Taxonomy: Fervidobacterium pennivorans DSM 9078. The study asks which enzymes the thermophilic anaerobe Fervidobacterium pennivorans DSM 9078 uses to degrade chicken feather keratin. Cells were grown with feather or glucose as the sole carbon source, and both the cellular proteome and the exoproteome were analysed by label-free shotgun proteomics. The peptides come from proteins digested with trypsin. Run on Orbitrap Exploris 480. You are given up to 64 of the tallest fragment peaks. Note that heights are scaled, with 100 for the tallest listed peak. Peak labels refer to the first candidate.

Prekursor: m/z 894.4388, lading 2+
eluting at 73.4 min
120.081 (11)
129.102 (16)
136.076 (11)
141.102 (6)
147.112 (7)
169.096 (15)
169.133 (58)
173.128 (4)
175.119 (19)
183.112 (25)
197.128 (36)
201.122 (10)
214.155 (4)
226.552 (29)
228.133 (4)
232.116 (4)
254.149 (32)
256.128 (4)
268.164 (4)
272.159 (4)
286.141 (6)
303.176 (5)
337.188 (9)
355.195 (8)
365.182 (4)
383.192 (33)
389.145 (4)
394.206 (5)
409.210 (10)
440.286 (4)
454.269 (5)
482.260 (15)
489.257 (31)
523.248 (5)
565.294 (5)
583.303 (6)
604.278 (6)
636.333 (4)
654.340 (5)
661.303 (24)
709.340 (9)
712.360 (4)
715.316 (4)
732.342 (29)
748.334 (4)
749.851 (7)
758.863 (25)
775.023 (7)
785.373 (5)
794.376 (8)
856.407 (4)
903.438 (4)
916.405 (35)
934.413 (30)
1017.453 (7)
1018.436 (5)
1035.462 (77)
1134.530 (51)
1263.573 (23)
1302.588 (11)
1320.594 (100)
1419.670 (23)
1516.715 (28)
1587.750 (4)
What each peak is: {"y11": 1320.594, "y8": 1035.462, "internal-PV-CO": 169.133, "y9": 1134.530, "internal-PV": 197.128, "y7-H2O": 916.405, "internal-PVGE": 383.192, "b3-H2O": 254.149, "y3": 489.257, "y7": 934.413, "y6": 732.342, "y13": 1516.715, "b2-H2O": 183.112, "y13++": 758.863, "y5": 661.303, "y12": 1419.670, "y10": 1263.573, "y1": 175.119, "internal-AP": 169.096, "internal-PVGEV": 482.260, "y11-H2O": 1302.588, "b2": 201.122, "internal-SAPV": 355.195, "y14++": 794.376, "y8-H2O": 1017.453, "y13-H2O++": 749.851, "internal-AP-CO": 141.102, "internal-PVGEVT": 583.303, "internal-VGE": 286.141, "y4": 604.278, "y14-H2O++": 785.373, "y8-NH3": 1018.436, "y2": 303.176, "b7": 654.340, "b7-H2O": 636.333, "internal-APV": 268.164, "b3": 272.159, "y14": 1587.750, "internal-SAP": 256.128, "y6-NH3": 715.316, "a2": 173.128}
Candidate: LSAPVGEVTW[Oxidation]AGDWQR, 0.75
Neutral mass: 1786.863 Da